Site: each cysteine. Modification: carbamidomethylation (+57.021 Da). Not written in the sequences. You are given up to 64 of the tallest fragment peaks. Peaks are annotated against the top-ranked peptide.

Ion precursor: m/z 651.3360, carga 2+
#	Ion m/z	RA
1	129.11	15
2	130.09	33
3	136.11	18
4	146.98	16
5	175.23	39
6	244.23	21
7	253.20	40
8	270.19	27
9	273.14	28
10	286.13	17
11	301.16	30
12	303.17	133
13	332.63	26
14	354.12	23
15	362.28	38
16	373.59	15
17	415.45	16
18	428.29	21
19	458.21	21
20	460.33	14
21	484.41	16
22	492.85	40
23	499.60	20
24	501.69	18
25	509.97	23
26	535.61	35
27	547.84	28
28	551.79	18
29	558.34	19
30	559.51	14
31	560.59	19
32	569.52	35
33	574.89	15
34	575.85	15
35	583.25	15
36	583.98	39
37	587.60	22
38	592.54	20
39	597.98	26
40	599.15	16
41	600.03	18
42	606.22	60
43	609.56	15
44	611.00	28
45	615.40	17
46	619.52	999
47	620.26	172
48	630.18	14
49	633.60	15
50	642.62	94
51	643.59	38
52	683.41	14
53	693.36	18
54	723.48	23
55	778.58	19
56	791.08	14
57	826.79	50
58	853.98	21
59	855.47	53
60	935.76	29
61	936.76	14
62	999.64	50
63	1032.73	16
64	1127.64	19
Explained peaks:
175.23  y1
253.20  b2-NH3
270.19  b2
303.17  y2
642.62  parent-H2O++
999.64  b8
First choice: LRIPEM[+15.9949]NEQR, 0.90
Formula: C53H92N18O18S
Calculated monoisotopic mass: 1300.6558 Da
Precursor mass error: +1.3 ppm
Intensity explained: 13%
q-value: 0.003
Protein's organism: Methylorubrum extorquens

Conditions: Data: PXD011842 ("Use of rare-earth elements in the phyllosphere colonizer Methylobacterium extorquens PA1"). The sample was obtained from Methylorubrum extorquens PA1. Sample conditions: strain: PA1; material: bacterial cells. The protein sample was treated with trypsin for digestion. Mass spectrometer Orbitrap Fusion, fragmentation HCD. Fragments were measured at unit resolution, so match them within 0.5 m/z.